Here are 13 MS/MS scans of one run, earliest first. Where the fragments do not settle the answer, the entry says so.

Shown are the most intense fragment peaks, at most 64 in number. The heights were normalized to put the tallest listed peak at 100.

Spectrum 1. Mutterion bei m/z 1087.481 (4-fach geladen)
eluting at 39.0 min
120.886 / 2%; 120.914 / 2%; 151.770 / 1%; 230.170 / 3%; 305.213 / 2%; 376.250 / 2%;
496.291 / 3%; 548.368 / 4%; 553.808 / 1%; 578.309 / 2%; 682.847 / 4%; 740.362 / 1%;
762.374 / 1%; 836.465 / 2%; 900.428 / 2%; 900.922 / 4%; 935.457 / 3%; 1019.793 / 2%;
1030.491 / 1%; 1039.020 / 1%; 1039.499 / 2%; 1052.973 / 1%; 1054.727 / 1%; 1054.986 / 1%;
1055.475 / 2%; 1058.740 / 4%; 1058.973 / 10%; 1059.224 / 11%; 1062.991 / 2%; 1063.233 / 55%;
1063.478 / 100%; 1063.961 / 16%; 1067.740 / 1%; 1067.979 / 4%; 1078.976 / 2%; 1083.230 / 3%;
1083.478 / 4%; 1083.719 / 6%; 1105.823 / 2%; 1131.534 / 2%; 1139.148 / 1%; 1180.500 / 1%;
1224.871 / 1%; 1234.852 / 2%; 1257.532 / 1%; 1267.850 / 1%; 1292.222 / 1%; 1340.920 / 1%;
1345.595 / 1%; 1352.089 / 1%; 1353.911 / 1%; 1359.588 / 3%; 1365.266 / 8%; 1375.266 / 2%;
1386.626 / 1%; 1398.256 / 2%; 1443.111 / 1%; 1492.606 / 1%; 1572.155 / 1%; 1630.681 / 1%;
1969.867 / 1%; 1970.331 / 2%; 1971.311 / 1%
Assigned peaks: 548.368 y2; 496.291 y6^2; 553.808 y7^2; 682.847 y9^2; 740.362 y10^2; 376.250 b1; 578.309 b3; 935.457 b6; 900.428 y13-98^2; 1443.111 b24-98^2; 1572.155 b26-98^2; 1062.991 parent-98^4; 1083.230 parent-17^4; 305.213 cleaved tag; 900.922 y13-98^2 13C; 1083.478 parent-17^4 13C
Candidate: [TMTpro]-ASDLEDEESAARGPSQEEEDNHS[Phospho]DEEDRASEPK[TMTpro] (possible) or [TMTpro]-ASDLEDEES[Phospho]AARGPSQEEEDNHSDEEDRASEPK[TMTpro] (unlikely) or [TMTpro]-ASDLEDEESAARGPS[Phospho]QEEEDNHSDEEDRASEPK[TMTpro] (unlikely)
The peaks do not settle the modification site.
Neutral mass: 4345.895 Da

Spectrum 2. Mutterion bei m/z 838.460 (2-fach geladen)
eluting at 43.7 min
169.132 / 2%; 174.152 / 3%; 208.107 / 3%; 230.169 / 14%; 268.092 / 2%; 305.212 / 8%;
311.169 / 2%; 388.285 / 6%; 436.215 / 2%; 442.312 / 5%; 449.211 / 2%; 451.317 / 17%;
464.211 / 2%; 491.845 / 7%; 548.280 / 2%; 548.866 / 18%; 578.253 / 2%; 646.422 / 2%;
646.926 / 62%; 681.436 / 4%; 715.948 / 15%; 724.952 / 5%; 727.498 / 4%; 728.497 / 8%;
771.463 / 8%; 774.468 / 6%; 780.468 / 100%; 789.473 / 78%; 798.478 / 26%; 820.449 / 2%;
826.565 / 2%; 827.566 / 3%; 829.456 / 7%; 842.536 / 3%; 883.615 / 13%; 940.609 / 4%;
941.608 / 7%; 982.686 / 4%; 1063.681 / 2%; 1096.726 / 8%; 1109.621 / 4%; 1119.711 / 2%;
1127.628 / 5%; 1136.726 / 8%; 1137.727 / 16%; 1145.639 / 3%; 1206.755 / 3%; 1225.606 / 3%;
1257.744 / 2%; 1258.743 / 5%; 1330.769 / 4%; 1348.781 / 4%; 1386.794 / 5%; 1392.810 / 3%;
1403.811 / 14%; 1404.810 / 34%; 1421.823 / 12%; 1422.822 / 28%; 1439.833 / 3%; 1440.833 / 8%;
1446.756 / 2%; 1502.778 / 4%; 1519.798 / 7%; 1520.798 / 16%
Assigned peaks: 451.317 y1; 883.615 y2; 982.686 y3; 1096.726 y4; 548.866 y4^2; 646.926 y6^2; 1225.606 b8; 681.436 y7-98^2; 724.952 y8-98^2; 1127.628 b8-98; 789.473 parent-98^2; 829.456 parent-18^2; 311.169 int(PVN); 842.536 int(PVNVK[TMTpro]); 305.212 cleaved tag
Candidate: [Acetyl]-SSS[Phospho]PVNVK[TMTpro]K[TMTpro] (confident)
Chemical formula: C58[13C]14H125N14[15N]4O24P; Cleavages seen: 5 of 8; Neutral mass: 1674.905 Da

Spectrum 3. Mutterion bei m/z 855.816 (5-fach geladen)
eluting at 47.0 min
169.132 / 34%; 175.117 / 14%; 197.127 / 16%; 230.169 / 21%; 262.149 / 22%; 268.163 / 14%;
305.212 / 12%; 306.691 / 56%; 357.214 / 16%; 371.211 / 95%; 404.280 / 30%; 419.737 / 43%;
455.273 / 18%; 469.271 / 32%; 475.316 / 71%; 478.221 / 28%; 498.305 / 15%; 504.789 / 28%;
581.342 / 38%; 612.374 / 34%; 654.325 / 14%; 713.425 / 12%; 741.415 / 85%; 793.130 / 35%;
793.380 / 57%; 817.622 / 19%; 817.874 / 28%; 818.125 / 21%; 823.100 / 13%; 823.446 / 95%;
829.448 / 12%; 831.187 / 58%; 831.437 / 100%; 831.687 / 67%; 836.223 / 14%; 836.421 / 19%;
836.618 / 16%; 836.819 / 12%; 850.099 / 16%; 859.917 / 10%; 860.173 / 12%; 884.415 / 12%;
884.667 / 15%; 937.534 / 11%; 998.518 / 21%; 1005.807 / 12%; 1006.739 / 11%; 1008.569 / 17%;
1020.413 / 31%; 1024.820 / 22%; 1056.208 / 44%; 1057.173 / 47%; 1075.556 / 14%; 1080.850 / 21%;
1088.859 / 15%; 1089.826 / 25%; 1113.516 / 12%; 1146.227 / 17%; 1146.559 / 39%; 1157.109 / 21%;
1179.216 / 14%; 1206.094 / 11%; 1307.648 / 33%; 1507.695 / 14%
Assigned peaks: 175.117 y1; 262.149 y2; 478.221 y4; 1089.826 y24^3; 1113.516 y25^3; 404.280 b1; 475.316 b2; 612.374 b3; 306.691 b3^2; 741.415 b4; 371.211 b4^2; 419.737 b5^2; 937.534 b6; 469.271 b6^2; 1008.569 b7; 504.789 b7^2; 1020.413 y10-98; 713.425 a4; 836.223 parent-98^5; 268.163 int(PVA); 305.212 cleaved tag; 836.421 parent-98^5 13C; 836.618 parent-98^5 13C2; 836.819 parent-98^5 13C3
Candidate: [TMTpro]-VAHEPVAPPEDK[TMTpro]ESESEAK[TMTpro]VDGETAS[Phospho]DSESR (possible) or [TMTpro]-VAHEPVAPPEDK[TMTpro]ESESEAK[TMTpro]VDGET[Phospho]ASDSESR (unlikely)
The peaks do not settle the modification site.
Neutral mass: 4274.044 Da

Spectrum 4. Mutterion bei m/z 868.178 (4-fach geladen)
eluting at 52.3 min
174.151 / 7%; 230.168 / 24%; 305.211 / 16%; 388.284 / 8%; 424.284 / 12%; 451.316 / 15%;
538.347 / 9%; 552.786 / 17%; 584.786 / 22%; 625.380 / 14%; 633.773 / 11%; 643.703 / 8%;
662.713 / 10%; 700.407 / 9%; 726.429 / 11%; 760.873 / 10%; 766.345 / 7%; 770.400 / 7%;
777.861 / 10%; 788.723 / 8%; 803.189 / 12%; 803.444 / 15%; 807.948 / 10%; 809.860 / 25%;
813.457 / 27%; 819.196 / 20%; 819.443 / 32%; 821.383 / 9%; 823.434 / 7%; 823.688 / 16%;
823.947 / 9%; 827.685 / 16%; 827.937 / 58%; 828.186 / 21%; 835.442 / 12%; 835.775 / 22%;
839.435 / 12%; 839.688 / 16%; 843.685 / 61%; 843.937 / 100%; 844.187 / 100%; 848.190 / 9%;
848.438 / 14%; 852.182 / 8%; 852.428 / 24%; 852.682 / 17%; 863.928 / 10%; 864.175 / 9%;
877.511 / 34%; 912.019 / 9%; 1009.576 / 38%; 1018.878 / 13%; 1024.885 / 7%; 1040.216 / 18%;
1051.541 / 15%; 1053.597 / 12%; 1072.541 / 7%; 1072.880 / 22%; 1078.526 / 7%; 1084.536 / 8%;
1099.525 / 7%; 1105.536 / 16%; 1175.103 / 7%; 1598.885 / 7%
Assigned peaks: 451.316 y1; 538.347 y2; 625.380 y3; 726.429 y4; 813.457 y5; 1009.576 y7; 877.511 y11^2; 633.773 b7^2; 912.019 y12-98^2; 1053.597 y15-98^2; 584.786 b7-98^2; 766.345 b10-18^2; 809.860 b11-98^2; 424.284 a1; 843.685 parent-98^4; 852.182 parent-64^4; 863.928 parent-17^4; 305.211 cleaved tag; 843.937 parent-98^4 13C; 844.187 parent-98^4 13C2; 852.428 parent-64^4 13C; 852.682 parent-64^4 13C2; 864.175 parent-17^4 13C
Candidate: [TMTpro]-FM[Oxidation]EQSRS[Phospho]PSVS[Phospho]PSK[TMTpro]QPVSTSSK[TMTpro] (likely) or [TMTpro]-FM[Oxidation]EQSRS[Phospho]PS[Phospho]VSPSK[TMTpro]QPVSTSSK[TMTpro] (unlikely)
The peaks do not settle the modification site.
Neutral mass: 3468.683 Da

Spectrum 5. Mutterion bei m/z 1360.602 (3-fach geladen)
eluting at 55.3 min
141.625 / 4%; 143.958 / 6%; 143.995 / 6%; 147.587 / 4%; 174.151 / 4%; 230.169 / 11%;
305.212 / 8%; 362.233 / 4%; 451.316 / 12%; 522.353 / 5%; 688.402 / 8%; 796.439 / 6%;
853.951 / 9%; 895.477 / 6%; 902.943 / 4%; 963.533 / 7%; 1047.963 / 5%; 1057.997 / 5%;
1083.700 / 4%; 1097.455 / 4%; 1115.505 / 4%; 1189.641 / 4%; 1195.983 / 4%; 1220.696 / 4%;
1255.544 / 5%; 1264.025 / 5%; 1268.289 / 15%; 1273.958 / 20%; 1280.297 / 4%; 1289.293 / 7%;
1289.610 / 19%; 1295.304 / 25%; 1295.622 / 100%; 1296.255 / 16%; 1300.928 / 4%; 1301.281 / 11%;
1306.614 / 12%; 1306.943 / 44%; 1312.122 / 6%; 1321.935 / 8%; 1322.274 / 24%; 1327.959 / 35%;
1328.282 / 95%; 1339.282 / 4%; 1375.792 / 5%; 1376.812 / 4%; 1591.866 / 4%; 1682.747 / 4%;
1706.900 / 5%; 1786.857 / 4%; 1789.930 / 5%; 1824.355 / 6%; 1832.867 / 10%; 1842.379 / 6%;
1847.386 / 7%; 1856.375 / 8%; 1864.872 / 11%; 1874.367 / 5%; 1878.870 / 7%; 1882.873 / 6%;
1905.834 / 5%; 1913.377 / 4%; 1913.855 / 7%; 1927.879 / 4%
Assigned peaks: 451.316 y1; 522.353 y2; 1083.700 y4; 1375.792 y6; 688.402 y6^2; 1591.866 y8; 796.439 y8^2; 1706.900 y9; 853.951 y9^2; 362.233 b1; 963.533 b7; 1789.930 y10-98; 895.477 y10-98^2; 1115.505 y13-17^2; 1047.963 b17-98^2; 1195.983 b19-98^2; 1327.959 parent-98^3; 305.212 cleaved tag
Candidate: [TMTpro]-GLM[Oxidation]AGGRPEGQYS[Phospho]EDEDT[Phospho]DTDEYK[TMTpro]EAK[TMTpro] (likely) or [TMTpro]-GLM[Oxidation]AGGRPEGQY[Phospho]SEDEDT[Phospho]DTDEYK[TMTpro]EAK[TMTpro] (unlikely)
The peaks do not settle the modification site.
Neutral mass: 4078.784 Da

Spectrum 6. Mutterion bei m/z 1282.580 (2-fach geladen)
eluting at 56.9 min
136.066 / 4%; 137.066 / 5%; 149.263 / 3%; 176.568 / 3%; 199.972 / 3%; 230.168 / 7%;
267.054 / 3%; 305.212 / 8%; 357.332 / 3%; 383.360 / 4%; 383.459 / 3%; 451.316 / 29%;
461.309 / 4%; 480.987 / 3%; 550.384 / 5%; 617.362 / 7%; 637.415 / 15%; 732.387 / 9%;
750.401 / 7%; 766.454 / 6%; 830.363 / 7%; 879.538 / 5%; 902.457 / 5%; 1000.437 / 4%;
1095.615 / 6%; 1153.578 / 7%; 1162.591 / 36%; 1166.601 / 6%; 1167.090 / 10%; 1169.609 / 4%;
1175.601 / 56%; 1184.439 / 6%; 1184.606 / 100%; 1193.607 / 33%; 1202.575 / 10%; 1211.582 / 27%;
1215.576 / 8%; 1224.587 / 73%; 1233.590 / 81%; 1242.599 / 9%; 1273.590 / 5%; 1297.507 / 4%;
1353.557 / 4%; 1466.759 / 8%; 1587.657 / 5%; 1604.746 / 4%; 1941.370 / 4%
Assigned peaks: 451.316 y1; 550.384 y2; 637.415 y3; 766.454 y4; 879.538 y5; 1095.615 y7; 1466.759 y11; 461.309 b1; 830.363 b4; 617.362 b3-98; 732.387 b4-98; 1000.437 b6-98; 1587.657 b12-98; 1233.590 parent-98^2; 1273.590 parent-18^2; 305.212 cleaved tag
Candidate: [TMTpro]-RSS[Phospho]DTS[Phospho]GNEASEIESVK[TMTpro] (possible) or [TMTpro]-RS[Phospho]SDTS[Phospho]GNEASEIESVK[TMTpro] (unlikely) or [TMTpro]-RSS[Phospho]DT[Phospho]SGNEASEIESVK[TMTpro] (unlikely) or [TMTpro]-RS[Phospho]SDT[Phospho]SGNEASEIESVK[TMTpro] (unlikely)
The peaks do not settle the modification site.
Neutral mass: 2563.145 Da

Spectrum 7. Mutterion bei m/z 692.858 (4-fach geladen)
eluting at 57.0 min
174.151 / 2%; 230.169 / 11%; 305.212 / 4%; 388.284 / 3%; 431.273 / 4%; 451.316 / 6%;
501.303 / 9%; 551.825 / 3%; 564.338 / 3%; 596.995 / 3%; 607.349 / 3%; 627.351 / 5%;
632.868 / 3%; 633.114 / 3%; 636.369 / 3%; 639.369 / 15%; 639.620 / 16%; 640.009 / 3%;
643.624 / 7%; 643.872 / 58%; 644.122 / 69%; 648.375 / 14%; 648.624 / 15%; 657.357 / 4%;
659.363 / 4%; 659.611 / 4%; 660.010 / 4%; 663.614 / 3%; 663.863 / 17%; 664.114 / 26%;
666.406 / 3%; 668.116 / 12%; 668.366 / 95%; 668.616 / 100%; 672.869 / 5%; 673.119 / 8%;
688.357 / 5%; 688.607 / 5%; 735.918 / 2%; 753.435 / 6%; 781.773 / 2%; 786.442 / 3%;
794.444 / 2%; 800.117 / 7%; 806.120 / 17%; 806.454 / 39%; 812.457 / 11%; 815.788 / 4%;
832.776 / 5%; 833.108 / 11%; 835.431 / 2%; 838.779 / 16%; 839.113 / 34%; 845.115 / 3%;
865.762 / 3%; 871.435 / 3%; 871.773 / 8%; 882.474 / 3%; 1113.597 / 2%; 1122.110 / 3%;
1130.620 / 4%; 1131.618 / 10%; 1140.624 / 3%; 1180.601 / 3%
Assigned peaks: 451.316 y1; 666.406 y3; 753.435 y4; 882.474 y5; 835.431 y9^2; 431.273 b5^2; 735.918 y8-98^2; 786.442 y9-98^2; 501.303 b7-98^2; 551.825 b8-98^2; 668.366 parent-98^4; 688.357 parent-18^4; 688.607 parent-17^4; 305.212 cleaved tag; 668.616 parent-98^4 13C
Candidate: [TMTpro]-LSSLRAS[Phospho]TSK[TMTpro]S[Phospho]ESSQK[TMTpro] (possible) or [TMTpro]-LSSLRAS[Phospho]TS[Phospho]K[TMTpro]SESSQK[TMTpro] (unlikely)
The peaks do not settle the modification site.
Neutral mass: 2767.403 Da

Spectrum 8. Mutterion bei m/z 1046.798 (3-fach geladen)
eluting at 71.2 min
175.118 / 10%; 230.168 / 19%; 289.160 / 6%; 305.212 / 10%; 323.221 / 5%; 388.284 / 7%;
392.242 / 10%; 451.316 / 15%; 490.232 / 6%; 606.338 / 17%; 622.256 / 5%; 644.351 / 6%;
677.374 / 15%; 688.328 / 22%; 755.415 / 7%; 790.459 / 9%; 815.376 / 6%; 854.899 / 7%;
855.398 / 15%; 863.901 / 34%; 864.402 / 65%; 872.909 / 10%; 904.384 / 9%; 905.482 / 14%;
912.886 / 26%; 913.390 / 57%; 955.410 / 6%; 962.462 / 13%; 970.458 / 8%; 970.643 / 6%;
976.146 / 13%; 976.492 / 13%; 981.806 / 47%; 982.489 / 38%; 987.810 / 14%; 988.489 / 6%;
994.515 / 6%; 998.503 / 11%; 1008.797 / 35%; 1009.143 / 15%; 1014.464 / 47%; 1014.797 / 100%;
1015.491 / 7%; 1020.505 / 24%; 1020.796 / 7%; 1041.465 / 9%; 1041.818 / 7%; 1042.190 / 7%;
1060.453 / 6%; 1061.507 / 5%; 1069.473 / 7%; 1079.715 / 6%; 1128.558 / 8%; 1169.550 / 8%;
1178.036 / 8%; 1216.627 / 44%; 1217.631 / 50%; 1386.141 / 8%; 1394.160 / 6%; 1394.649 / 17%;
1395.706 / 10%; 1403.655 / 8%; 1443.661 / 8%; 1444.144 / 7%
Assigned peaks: 175.118 y1; 289.160 y3; 490.232 y5; 688.328 y7; 912.886 y18^2; 392.242 b1; 606.338 b3; 677.374 b4; 790.459 b5; 905.482 b6; 1020.505 b7; 815.376 y17-98^2; 863.901 y18-98^2; 904.384 y18-17^2; 1216.627 b9-98; 305.212 cleaved tag; 864.402 y18-98^2 13C; 1217.631 b9-98 13C
Candidate: [TMTpro]-SVDALDDLT[Phospho]PPSTAESGSRS[Phospho]PTSNGGR (possible) or [TMTpro]-SVDALDDLT[Phospho]PPS[Phospho]TAESGSRSPTSNGGR (unlikely) or [TMTpro]-SVDALDDLT[Phospho]PPSTAESGS[Phospho]RSPTSNGGR (unlikely) or [TMTpro]-SVDALDDLT[Phospho]PPSTAES[Phospho]GSRSPTSNGGR (unlikely)
The peaks do not settle the modification site.
Neutral mass: 3137.372 Da

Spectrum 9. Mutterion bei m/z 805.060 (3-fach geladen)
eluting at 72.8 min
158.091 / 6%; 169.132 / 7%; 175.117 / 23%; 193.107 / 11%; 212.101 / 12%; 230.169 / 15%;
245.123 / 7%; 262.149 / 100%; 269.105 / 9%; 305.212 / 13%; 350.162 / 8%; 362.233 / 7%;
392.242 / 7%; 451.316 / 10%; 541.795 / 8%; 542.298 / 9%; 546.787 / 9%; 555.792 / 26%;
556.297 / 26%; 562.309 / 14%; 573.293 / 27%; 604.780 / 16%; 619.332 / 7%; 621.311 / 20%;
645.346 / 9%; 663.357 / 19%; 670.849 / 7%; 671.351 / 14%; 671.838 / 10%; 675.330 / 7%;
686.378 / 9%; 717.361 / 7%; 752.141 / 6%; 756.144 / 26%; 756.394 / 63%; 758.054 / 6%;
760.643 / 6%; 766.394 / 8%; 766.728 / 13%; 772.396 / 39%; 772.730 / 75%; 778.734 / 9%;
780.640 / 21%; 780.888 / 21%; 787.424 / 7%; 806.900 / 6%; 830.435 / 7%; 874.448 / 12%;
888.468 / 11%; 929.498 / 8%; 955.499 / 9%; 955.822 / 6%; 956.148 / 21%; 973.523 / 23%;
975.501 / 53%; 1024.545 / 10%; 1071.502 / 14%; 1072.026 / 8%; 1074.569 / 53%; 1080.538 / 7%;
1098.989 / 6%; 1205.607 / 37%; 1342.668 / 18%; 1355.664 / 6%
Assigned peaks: 175.117 y1; 262.149 y2; 573.293 y5; 686.378 y6; 787.424 y7; 888.468 y8; 975.501 y9; 1074.569 y10; 1205.607 y11; 1342.668 y12; 671.838 y12^2; 392.242 b1; 1071.502 b7; 604.780 b8^2; 158.091 y1-17; 245.123 y2-17; 562.309 b3-98; 663.357 b4-98; 874.448 b6-98; 973.523 b7-98; 555.792 b8-98^2; 621.311 b9-98^2; 670.849 b10-98^2; 772.396 parent-98^3; 212.101 int(PN); 269.105 int(HM); 305.212 cleaved tag; 556.297 b8-98^2 13C; 772.730 parent-98^3 13C
Candidate: [TMTpro]-STS[Phospho]TPNVHMVSTTLPVDSR (possible) or [TMTpro]-STST[Phospho]PNVHMVSTTLPVDSR (unlikely) or [TMTpro]-ST[Phospho]STPNVHMVSTTLPVDSR (unlikely)
The peaks do not settle the modification site.
Neutral mass: 2412.158 Da

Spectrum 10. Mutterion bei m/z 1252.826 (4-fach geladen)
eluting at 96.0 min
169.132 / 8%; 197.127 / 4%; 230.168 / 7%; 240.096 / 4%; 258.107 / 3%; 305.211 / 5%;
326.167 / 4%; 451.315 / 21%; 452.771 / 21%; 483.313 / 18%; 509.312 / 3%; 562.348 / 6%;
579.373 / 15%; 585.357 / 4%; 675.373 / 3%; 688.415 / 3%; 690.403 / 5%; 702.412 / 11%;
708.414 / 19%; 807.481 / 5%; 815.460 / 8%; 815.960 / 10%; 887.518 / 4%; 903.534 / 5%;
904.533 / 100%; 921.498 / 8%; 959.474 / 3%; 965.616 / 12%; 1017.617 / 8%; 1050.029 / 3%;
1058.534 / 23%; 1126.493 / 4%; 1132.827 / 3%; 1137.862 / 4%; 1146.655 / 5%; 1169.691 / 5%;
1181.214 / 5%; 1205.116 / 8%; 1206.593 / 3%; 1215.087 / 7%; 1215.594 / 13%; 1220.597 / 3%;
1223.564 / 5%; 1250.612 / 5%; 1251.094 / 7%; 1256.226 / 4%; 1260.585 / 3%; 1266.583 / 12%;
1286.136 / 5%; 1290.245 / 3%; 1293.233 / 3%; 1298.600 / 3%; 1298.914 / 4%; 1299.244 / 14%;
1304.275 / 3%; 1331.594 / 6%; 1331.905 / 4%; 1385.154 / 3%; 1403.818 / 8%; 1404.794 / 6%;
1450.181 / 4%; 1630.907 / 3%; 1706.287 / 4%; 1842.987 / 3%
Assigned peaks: 451.315 y1; 579.373 y2; 708.414 y3; 807.481 y4; 904.533 y5; 452.771 y5^2; 1017.617 y6; 509.312 y6^2; 1146.655 y7; 562.348 y2-17; 690.403 y3-18; 1385.154 b20-17^2; 169.132 int(PV-28); 197.127 int(PV); 240.096 int(EQ-18); 258.107 int(EQ); 326.167 int(PVE); 305.211 cleaved tag
Candidate: [TMTpro]-LK[TMTpro]NGFPHPEPDC[Carbamidomethyl]NPSEAASEES[Phospho]NS[Phospho]EIEQEIPVEQK[TMTpro] (unlikely) or [TMTpro]-LK[TMTpro]NGFPHPEPDC[Carbamidomethyl]NPSEAAS[Phospho]EES[Phospho]NSEIEQEIPVEQK[TMTpro] (unlikely) or [TMTpro]-LK[TMTpro]NGFPHPEPDC[Carbamidomethyl]NPSEAAS[Phospho]EESNS[Phospho]EIEQEIPVEQK[TMTpro] (unlikely) or [TMTpro]-LK[TMTpro]NGFPHPEPDC[Carbamidomethyl]NPS[Phospho]EAAS[Phospho]EESNSEIEQEIPVEQK[TMTpro] (unlikely)
The peaks do not settle the modification site.
Neutral mass: 5007.275 Da

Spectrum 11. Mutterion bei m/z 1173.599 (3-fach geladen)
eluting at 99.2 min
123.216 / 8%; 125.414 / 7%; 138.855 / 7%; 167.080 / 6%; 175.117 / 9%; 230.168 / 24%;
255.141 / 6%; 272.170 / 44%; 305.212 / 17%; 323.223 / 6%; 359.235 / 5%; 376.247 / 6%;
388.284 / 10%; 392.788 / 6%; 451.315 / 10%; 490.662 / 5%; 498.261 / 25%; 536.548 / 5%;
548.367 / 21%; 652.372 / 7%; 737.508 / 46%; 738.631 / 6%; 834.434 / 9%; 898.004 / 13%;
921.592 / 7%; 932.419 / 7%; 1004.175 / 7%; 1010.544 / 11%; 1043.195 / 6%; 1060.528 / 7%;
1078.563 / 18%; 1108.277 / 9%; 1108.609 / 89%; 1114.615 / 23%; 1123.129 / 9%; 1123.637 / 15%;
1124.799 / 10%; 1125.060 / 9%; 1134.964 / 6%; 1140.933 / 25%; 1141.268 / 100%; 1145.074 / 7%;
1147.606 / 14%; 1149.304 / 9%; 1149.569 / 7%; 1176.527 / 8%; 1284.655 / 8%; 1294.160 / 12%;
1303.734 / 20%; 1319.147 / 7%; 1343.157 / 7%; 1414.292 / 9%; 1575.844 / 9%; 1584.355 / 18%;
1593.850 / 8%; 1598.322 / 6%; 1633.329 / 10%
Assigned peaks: 175.117 y1; 272.170 y2; 498.261 y4; 932.419 y8; 1176.527 y10; 737.508 b1; 921.592 b3; 255.141 y2-17; 834.434 y8-98; 1078.563 y10-98; 1010.544 y15-98^2; 1303.734 b7-98; 652.372 b7-98^2; 1123.129 b12-98^2; 1140.933 parent-98^3; 305.212 cleaved tag; 1123.637 b12-98^2 13C
Candidate: [TMTpro]-K[TMTpro]PSPSES[Phospho]PEPWK[TMTpro]PFPAVS[Phospho]PEPR (likely) or [TMTpro]-K[TMTpro]PSPS[Phospho]ESPEPWK[TMTpro]PFPAVS[Phospho]PEPR (unlikely)
The peaks do not settle the modification site.
Neutral mass: 3517.775 Da

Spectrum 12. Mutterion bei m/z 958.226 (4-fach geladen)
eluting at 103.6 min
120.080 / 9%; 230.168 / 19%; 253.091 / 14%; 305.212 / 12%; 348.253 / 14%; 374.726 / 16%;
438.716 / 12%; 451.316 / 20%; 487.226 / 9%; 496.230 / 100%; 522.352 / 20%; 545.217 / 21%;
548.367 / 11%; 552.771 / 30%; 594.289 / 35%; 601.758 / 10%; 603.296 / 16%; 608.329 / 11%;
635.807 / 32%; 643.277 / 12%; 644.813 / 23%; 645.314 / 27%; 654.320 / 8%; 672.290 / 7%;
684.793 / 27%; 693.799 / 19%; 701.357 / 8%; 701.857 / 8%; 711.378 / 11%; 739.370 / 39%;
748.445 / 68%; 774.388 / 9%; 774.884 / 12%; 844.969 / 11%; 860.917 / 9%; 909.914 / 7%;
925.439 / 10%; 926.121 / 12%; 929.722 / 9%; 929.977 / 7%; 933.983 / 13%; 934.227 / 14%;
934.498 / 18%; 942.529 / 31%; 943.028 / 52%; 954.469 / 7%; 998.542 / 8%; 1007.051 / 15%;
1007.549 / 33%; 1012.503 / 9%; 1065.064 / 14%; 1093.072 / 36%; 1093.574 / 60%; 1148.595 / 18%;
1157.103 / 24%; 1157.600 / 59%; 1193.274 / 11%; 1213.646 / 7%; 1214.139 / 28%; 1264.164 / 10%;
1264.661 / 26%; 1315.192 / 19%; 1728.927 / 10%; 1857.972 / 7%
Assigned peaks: 451.316 y1; 522.352 y2; 748.445 y4; 374.726 y4^2; 942.529 y14^2; 1007.051 y15^2; 1093.072 y17^2; 1157.103 y18^2; 1213.646 y19^2; 1264.164 y20^2; 545.217 b6^2; 601.758 b7^2; 998.542 y15-17^2; 1148.595 y18-17^2; 608.329 b3-98; 739.370 b4-98; 438.716 b5-98^2; 496.230 b6-98^2; 552.771 b7-98^2; 603.296 b8-98^2; 643.277 b8-18^2; 693.799 b9-18^2; 774.388 b11-98^2; 253.091 int(HD); 120.080 imm(F); 305.212 cleaved tag; 774.884 b11-98^2 13C; 943.028 y14^2 13C; 1007.549 y15^2 13C; 1093.574 y17^2 13C; 1157.600 y18^2 13C; 1264.661 y20^2 13C
Candidate: [TMTpro]-S[Phospho]FSMHDLTTIQGDEPVGQRPYQPLPEAK[TMTpro] (possible) or [TMTpro]-SFS[Phospho]MHDLTTIQGDEPVGQRPYQPLPEAK[TMTpro] (possible)
The peaks do not settle the modification site.
Neutral mass: 3828.875 Da

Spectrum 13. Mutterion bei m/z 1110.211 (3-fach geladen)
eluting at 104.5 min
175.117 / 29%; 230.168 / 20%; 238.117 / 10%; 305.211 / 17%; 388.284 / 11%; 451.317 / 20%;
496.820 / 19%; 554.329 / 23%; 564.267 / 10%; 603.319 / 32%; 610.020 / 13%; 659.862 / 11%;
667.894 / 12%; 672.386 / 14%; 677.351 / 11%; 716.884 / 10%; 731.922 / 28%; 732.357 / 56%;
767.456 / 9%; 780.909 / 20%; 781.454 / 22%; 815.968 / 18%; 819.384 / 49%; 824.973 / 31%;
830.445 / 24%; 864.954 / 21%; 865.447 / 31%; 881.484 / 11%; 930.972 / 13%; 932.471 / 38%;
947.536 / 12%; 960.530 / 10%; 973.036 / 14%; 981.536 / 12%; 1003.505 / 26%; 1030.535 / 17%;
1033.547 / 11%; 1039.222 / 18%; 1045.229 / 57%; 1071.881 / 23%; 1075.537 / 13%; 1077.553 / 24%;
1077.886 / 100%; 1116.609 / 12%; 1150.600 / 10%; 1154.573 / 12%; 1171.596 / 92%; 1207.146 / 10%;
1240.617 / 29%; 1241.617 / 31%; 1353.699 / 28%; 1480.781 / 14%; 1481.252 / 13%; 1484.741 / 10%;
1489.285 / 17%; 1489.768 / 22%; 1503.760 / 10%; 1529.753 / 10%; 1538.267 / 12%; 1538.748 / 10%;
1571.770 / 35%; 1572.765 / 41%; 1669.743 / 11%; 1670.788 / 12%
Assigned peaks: 175.117 y1; 564.267 y5; 732.357 y7; 819.384 y8; 932.471 y9; 1003.505 y10; 1171.596 y12; 1669.743 y16; 603.319 b5^2; 659.862 b6^2; 716.884 b7^2; 780.909 b8^2; 830.445 b9^2; 1154.573 y12-17; 1240.617 y13-98; 1353.699 y14-98; 677.351 y14-98^2; 1484.741 y15-98; 1571.770 y16-98; 496.820 b4-98^2; 554.329 b5-98^2; 667.894 b7-98^2; 731.922 b8-98^2; 781.454 b9-98^2; 824.973 b10-98^2; 864.954 b10-18^2; 865.447 b10-17^2; 930.972 b11-17^2; 1030.535 b13-98^2; 1077.553 parent-98^3; 305.211 cleaved tag; 1241.617 y13-98 13C; 1572.765 y16-98 13C
Candidate: [TMTpro]-K[TMTpro]S[Phospho]SVDLNQVSMLS[Phospho]PAALSPASSSQR (possible) or [TMTpro]-K[TMTpro]SS[Phospho]VDLNQVSMLS[Phospho]PAALSPASSSQR (possible)
The peaks do not settle the modification site.
Neutral mass: 3327.611 Da

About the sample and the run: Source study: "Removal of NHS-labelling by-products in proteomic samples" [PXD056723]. Organisms in this study: Homo sapiens and Bos taurus. Experimental condition: strain: Expi293; material: cell line tryptic peptides; treatment: pooled quench conditions; extract: phosphopeptide enriched (Zr IMAC); pooled channels: Tris, hydroxylamine, methylamine quench. Digestion: trypsin. Instrument: Orbitrap Ascend, HCD.